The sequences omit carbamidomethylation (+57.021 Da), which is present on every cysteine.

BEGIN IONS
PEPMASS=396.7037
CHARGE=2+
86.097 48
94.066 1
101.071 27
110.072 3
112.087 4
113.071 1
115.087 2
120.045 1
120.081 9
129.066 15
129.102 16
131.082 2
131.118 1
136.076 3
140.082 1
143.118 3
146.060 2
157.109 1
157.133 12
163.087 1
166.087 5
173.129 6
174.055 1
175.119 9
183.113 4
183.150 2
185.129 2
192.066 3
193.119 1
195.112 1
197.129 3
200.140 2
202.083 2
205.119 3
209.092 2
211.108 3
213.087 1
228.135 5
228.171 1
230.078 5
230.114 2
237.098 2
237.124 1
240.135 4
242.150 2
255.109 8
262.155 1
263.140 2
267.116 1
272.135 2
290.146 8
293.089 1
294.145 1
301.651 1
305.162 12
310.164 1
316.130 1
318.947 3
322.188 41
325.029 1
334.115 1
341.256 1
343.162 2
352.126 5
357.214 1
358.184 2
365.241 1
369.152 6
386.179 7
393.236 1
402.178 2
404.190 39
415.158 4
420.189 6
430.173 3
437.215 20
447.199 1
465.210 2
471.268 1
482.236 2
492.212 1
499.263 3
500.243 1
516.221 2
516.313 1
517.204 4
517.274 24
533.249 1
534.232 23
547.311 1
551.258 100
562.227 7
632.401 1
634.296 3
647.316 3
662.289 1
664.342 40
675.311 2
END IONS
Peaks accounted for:
y_1+	166.09
y_2+	322.19
y_3+	437.22
y_4+	551.26
y_5+	664.34
b_2+	129.07
b_3+	242.15
y_2-NH3+	305.16
y_3-NH3+	420.19
y_4-H2O+	533.25
y_4-NH3+	534.23
y_5-NH3+	647.32
a_2+	101.07
AL-CO internal	157.13
AL internal	185.13
LN-CO internal	200.14
ND-CO internal	202.08
LN internal	228.14
ND internal	230.08
DR internal	272.14
LND internal	343.16
NDR internal	386.18
LNDR internal	499.26
Imm-L/I	86.10
Imm-R-NH3	112.09
Imm-F	120.08
Plausible peptides:
1) GALNDRF | secure
Modified residues: none
Precursor mass error: +0.3 ppm
Matched intensity: 62%
Bond coverage: 5 of 6
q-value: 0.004
Protein match: cathepsin X (cpz-2, P92005)
Location: 258-264
Organism: Caenorhabditis elegans
Measured neutral mass: 791.393 Da
Peptide ends: one end was not made by the enzyme

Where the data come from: The sample originates from Caenorhabditis elegans. Experimental condition: strain: syp-4::ha(ie29); gfp::cosa-1(meIs8); genotype: HA-tagged SYP-4, GFP-tagged COSA-1; material: meiotic nuclei from germline; time: young adult (48 hours after L1); medium: peptone-enriched nematode growth medium with E. coli OP50; treatment: bait: anti-HA antibody (SYP-4::HA); extract: anti-HA immunoprecipitation, in-gel digestion. The digest was prepared with chymotrypsin.